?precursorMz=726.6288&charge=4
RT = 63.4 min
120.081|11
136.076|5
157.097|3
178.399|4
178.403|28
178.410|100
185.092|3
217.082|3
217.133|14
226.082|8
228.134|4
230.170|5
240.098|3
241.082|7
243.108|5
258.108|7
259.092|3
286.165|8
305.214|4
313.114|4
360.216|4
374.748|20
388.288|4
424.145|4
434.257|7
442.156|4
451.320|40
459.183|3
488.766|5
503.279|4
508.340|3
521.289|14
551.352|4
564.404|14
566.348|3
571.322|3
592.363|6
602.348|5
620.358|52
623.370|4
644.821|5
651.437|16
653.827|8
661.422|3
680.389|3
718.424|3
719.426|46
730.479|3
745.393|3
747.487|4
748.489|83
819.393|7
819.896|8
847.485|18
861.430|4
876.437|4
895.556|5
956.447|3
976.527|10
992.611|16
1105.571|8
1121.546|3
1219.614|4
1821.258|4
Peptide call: [+304.2071]-ESVVQEENSFSENQPFPSLK[+304.2071]
ID confidence: very strong, 99%
Other possibilities: none close
Formula: C116[13C]14H201N27[15N]4O43; Calculated monoisotopic mass: 2902.4846 Da; Intensity explained: 61%; Bonds covered: 14 of 19; Taxon: Homo sapiens; Precursor neutral mass: 2902.486 Da; Stretches of unproven order: S9-Q14
Peak annotations: y4 748.49, b3 620.36, b4 719.43, y1 451.32, y4^2 374.75, b5 847.49, y3 651.44, y6 992.61, y2 564.40, b2 521.29, immonium F 120.08, b6 976.53, b7 1105.57, QE internal 258.11, b1 434.26, EE-H2O internal 241.08, a3 592.36, b3-H2O 602.35, NQ internal 243.11, y5 895.56, VQ internal 228.13, whole tag 305.21, b8 1219.61, b2-H2O 503.28, SENQ internal 459.18, PS-CO internal 157.10, PS internal 185.09, QE-H2O internal 240.10, SE internal 217.08, y4-H2O 730.48, EE internal 259.09

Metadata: Species: Homo sapiens. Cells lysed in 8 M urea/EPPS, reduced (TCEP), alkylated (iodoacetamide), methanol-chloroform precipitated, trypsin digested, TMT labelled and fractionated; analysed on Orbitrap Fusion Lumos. Proteins were cut into peptides with trypsin. These are HCD spectra acquired on Orbitrap Fusion Lumos.